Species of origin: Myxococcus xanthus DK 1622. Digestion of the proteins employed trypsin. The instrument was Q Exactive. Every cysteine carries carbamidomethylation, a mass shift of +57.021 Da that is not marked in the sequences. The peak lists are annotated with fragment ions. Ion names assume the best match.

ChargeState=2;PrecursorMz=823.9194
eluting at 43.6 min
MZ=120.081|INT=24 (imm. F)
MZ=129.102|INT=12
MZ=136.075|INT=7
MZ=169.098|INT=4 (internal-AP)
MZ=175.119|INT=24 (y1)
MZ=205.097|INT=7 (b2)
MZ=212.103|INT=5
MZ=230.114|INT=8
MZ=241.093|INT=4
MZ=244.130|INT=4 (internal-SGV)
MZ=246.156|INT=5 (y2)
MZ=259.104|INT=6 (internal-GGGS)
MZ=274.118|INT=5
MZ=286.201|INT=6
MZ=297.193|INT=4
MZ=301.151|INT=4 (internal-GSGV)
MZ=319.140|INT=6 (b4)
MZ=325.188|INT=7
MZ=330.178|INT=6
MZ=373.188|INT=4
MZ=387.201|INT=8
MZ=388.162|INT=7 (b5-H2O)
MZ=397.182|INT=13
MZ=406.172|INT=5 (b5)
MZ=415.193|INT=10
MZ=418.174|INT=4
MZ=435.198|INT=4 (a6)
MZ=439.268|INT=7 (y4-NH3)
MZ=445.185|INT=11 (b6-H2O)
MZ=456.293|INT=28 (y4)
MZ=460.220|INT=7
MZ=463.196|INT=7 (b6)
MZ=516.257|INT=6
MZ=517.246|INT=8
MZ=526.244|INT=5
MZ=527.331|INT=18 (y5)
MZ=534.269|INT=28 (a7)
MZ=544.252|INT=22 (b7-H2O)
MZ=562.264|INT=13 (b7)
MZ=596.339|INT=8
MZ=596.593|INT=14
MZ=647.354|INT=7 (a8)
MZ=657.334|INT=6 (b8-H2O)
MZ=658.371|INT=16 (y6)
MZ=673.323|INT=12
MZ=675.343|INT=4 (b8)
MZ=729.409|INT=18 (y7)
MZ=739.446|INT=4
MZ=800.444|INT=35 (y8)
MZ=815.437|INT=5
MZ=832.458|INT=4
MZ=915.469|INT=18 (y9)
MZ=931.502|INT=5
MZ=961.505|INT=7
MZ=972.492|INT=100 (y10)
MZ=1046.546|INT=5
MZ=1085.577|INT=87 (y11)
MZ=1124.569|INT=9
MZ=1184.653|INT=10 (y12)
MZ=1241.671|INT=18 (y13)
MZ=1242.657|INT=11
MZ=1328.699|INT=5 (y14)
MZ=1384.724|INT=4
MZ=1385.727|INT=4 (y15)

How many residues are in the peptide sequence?
Residue count: 18.

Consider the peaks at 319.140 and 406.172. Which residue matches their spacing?
A gap of 87.032 fits serine (S), residue mass 87.032.

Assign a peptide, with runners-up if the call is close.
FGGGSGVIGDAAMAPLAR
Conf.: secure
Runners-up: none found

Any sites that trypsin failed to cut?
None were missed.

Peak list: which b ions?
b2, b4, b5, b6, b7 and b8.